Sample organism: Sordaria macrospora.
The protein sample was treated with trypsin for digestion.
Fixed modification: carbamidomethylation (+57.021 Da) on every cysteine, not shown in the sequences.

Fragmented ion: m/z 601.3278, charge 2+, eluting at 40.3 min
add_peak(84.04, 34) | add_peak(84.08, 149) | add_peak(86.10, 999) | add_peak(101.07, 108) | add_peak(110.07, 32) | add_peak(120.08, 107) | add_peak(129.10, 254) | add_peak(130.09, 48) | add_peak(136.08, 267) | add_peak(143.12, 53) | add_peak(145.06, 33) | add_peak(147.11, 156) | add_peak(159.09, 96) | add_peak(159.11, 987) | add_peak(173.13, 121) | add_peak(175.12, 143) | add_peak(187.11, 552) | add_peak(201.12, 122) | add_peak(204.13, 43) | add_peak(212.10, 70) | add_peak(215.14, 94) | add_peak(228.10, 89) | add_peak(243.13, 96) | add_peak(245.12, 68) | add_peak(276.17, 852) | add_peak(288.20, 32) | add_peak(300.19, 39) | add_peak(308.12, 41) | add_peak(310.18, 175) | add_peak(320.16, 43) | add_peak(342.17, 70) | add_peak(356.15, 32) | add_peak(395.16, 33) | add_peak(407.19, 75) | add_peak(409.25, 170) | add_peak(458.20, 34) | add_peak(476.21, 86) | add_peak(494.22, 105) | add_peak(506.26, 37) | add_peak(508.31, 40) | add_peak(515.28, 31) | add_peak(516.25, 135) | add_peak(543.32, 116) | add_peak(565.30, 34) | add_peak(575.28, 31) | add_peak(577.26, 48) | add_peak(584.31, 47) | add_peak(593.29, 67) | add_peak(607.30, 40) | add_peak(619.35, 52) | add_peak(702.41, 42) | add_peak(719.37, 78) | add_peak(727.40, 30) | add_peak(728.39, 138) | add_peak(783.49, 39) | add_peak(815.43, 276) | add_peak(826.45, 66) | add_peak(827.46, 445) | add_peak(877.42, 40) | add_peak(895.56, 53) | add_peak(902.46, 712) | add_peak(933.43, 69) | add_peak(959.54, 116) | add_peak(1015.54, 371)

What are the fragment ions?
ion	m/z
immonium L/I	86.10
a2	159.11
y8	902.46
b2	187.11
y9	1015.54
y7	815.43
immonium Y	136.08
y1-H2O	129.10
y2	310.18
y3	409.25
y1	147.11
immonium K-NH3	84.08
y6	728.39
int(IS)	201.12
int(IS-CO)	173.13
int(SGYV)	407.19
y1-NH3	130.09
int(GYV)	320.16
int(SGY)	308.12
y4	508.31
b3	300.19
int(SSGY)	395.16
int(SG)	145.06

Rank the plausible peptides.
1. SVISSGYVVYK (prob. 99%)